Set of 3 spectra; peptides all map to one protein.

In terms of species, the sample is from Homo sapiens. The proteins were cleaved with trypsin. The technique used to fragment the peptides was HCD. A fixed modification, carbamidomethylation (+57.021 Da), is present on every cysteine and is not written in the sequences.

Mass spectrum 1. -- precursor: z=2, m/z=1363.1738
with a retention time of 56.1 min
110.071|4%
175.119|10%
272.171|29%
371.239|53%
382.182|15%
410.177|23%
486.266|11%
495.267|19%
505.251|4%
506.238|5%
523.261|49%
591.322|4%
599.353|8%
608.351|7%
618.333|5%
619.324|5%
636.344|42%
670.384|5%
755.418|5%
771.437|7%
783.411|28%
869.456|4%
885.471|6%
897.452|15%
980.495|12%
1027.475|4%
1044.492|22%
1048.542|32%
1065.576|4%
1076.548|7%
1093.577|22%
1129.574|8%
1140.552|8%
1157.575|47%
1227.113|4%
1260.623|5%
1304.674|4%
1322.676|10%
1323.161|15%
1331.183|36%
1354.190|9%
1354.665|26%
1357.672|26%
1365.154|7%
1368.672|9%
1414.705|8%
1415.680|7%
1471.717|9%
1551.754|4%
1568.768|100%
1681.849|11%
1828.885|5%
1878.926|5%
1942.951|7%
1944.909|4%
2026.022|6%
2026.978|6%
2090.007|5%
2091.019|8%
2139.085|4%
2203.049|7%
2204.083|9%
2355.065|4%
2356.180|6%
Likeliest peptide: GTNHLLFNM[Oxidation]LPGGPPDYNTALDVPR (confidence 0.99)
Fragment ions: 175.119 -> y1, 272.171 -> y2, 371.239 -> y3, 486.266 -> y4, 599.353 -> y5, 670.384 -> y6, 771.437 -> y7, 885.471 -> y8, 1048.542 -> y9, 1260.623 -> y11, 1357.672 -> y12, 1414.705 -> y13, 1471.717 -> y14, 1568.768 -> y15, 1681.849 -> y16, 1828.885 -> y17, 2090.007 -> y19, 1227.113 -> y22²⁺, 410.177 -> b4, 523.261 -> b5, 636.344 -> b6, 783.411 -> b7, 897.452 -> b8, 1044.492 -> b9, 1157.575 -> b10, 1368.672 -> b13, 1551.754 -> y15-NH3, 1878.926 -> y18-CH4SO, 2139.085 -> y20-CH4SO, 505.251 -> b5-H2O, 506.238 -> b5-NH3, 618.333 -> b6-H2O, 619.324 -> b6-NH3, 980.495 -> b9-CH4SO, 1027.475 -> b9-NH3, 1093.577 -> b10-CH4SO, 1140.552 -> b10-NH3, 1304.674 -> b13-CH4SO, 382.182 -> a4, 495.267 -> a5, 608.351 -> a6, 755.418 -> a7, 869.456 -> a8, 1129.574 -> a10, 1354.665 -> prec-NH3²⁺, 110.071 -> imm. H, 2091.019 -> y19 iso1

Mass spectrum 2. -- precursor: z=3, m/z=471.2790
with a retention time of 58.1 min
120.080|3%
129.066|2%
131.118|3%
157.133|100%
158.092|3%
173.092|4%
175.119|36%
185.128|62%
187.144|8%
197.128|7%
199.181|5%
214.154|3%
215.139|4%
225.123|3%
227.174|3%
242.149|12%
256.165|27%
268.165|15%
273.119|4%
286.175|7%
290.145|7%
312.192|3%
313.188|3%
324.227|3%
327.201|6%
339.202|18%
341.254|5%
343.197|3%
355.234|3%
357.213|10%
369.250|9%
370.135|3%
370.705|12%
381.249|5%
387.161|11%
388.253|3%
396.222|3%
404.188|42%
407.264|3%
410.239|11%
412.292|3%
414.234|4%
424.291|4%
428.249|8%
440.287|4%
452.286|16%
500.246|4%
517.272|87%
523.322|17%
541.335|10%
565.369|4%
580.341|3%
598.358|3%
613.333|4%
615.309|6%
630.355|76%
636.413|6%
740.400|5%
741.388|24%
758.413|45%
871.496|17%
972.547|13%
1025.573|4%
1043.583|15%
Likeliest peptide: AIALATLQIINDR (confidence 0.99)
Fragment ions: 175.119 -> y1, 290.145 -> y2, 404.188 -> y3, 517.272 -> y4, 630.355 -> y5, 758.413 -> y6, 871.496 -> y7, 972.547 -> y8, 1043.583 -> y9, 185.128 -> b2, 256.165 -> b3, 369.250 -> b4, 440.287 -> b5, 541.335 -> b6, 158.092 -> y1-NH3, 273.119 -> y2-NH3, 387.161 -> y3-NH3, 500.246 -> y4-NH3, 613.333 -> y5-NH3, 740.400 -> y6-H2O, 741.388 -> y6-NH3, 370.705 -> y6-H2O²⁺, 1025.573 -> y9-H2O, 523.322 -> b6-H2O, 636.413 -> b7-H2O, 157.133 -> a2, 341.254 -> a4, 412.292 -> a5, 173.092 -> int. AT, 187.144 -> int. TL-CO, 197.128 -> int. TL-H2O, 199.181 -> int. II-CO, 214.154 -> int. LQ-CO, 215.139 -> int. TL, 227.174 -> int. II, 242.149 -> int. LQ, 268.165 -> int. LAT-H2O, 286.175 -> int. LAT, 343.197 -> int. TLQ, 355.234 -> int. LQI, 357.213 -> int. ALAT, 414.234 -> int. ATLQ

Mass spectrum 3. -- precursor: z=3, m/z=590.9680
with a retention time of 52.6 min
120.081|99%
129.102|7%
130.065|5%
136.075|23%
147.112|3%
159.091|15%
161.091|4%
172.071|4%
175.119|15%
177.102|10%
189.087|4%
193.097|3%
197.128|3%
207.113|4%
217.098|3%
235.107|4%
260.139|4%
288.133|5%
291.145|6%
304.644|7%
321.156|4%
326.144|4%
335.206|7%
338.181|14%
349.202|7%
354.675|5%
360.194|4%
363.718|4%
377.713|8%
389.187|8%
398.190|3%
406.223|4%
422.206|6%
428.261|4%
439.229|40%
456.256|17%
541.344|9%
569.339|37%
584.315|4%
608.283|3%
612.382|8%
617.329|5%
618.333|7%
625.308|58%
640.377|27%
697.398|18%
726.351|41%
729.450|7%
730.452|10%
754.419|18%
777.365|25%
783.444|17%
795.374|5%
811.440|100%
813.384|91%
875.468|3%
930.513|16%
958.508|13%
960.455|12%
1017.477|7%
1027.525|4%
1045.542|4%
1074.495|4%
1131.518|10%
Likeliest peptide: DRALLAGGGFSTWTYR (confidence 0.99)
Fragment ions: 175.119 -> y1, 338.181 -> y2, 439.229 -> y3, 625.308 -> y4, 726.351 -> y5, 813.384 -> y6, 960.455 -> y7, 1017.477 -> y8, 1074.495 -> y9, 1131.518 -> y10, 456.256 -> b4, 569.339 -> b5, 640.377 -> b6, 697.398 -> b7, 349.202 -> b7²⁺, 754.419 -> b8, 377.713 -> b8²⁺, 811.440 -> b9, 406.223 -> b9²⁺, 958.508 -> b10, 1045.542 -> b11, 321.156 -> y2-NH3, 422.206 -> y3-NH3, 608.283 -> y4-NH3, 304.644 -> y4-NH3²⁺, 354.675 -> y5-H2O²⁺, 795.374 -> y6-H2O, 398.190 -> y6-H2O²⁺, 326.144 -> b3-NH3, 1027.525 -> b11-H2O, 428.261 -> a4, 541.344 -> a5, 612.382 -> a6, 783.444 -> a9, 930.513 -> a10, 161.091 -> int. ST-CO, 172.071 -> int. GGG, 189.087 -> int. ST, 207.113 -> int. FS-CO, 217.098 -> int. FS-H2O, 235.107 -> int. FS, 260.139 -> int. TW-CO, 288.133 -> int. TW, 120.081 -> imm. F, 136.075 -> imm. Y, 159.091 -> imm. W

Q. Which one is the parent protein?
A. Exostosin-2 (EXT2, Q93063).

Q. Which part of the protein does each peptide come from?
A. GTNHLLFNMLPGGPPDYNTALDVPR (183-207), DRALLAGGGFSTWTYR (208-223), AIALATLQIINDR (405-417).

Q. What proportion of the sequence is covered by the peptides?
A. 8%, that is 54 of 718 residues.